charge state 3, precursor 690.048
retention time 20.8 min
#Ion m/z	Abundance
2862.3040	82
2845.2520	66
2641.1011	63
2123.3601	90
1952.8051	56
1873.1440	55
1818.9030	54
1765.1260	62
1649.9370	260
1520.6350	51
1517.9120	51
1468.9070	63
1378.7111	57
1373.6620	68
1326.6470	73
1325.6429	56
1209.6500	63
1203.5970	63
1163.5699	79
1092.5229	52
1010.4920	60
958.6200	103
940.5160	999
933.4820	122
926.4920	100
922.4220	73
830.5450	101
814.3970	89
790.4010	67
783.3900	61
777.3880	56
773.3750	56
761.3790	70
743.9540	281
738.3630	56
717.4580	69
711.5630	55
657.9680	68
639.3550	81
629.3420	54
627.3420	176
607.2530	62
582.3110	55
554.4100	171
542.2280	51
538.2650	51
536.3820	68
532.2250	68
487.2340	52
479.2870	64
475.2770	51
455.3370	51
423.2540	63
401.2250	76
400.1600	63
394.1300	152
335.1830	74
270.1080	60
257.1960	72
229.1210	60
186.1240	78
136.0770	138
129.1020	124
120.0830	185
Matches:
1. KKVVVYLQKLDTAYDDLG (prob. 0.99)
Modified residues: none
Calculated mass: 2067.1252 Da
Bonds covered: 9 of 17
Source protein: Dipeptidyl peptidase 1 (CTSC, P53634)
Species: Homo sapiens
Measured neutral mass: 2067.122 Da
Order not fixed by the main ion series: K9-A13, L17-G18
Peak identities: 129.10 is b2++; 136.08 is imm. Y; 257.20 is b2; 455.34 is b4; 536.38 is b5-H2O; 554.41 is b5; 717.46 is b6; 743.95 is b13++; 830.55 is b7; 940.52 is b16++; 958.62 is b8; 1092.52 is y10-H2O; 1468.91 is b13-H2O; 1649.94 is b14

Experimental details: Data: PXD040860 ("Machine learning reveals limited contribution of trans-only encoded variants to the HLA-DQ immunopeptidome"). Sample source (organism): Homo sapiens. Experimental condition: run type: fraction series; strain: IHW09093; material: HLA-homozygous B lymphoblastoid cells; medium: RPMI with 15% fetal bovine serum and sodium pyruvate; extract: HLA-DQ-bound peptides (SPVL3 antibody affinity eluate); fraction: RP-HPLC fraction 23. There was no protease digestion in this experiment. Mass spectrometer: TripleTOF 5600.